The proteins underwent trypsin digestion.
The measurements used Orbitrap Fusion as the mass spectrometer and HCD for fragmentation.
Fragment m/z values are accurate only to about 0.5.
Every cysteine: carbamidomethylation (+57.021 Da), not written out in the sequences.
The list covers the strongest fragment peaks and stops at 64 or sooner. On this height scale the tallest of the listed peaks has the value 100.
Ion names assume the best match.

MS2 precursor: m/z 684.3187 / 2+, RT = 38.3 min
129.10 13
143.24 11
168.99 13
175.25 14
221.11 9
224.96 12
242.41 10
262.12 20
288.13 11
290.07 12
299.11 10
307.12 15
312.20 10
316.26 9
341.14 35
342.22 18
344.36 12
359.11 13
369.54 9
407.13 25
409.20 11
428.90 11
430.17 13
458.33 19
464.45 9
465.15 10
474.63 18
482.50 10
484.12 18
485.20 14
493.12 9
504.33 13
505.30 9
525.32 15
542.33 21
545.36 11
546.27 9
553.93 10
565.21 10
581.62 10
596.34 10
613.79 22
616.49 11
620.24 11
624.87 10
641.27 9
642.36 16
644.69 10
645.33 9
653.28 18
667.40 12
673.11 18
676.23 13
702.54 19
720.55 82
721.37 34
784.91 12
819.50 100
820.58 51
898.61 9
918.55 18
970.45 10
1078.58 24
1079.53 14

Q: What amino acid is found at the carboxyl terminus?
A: Arginine, symbol R.

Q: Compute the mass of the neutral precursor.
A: First m/z − 1.00728, then × 2: 1366.623 Da.

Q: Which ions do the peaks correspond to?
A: y1 +R (175.25) | y4 +ELS (504.33) | y6 +SE (720.55) | y7 +V (819.50) | y8 +V (918.55) | y9 +C (1078.58) | b2 +AA (143.24) | b3 +M(+15.99) (290.07) | y2 or a3 (262.12) | y6 isotope (721.37) | y7 isotope (820.58) | y9 isotope (1079.53)

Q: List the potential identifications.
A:
- AAM(+15.99)CVVSEELSR - 99%

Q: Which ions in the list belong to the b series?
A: b2 and b3.

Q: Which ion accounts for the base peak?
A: Ion: y7. m/z: 819.50. Corresponds to the last 7 residues (VSEELSR), charge 1+.

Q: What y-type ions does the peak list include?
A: y1, y4, y6, y7, y8 and y9.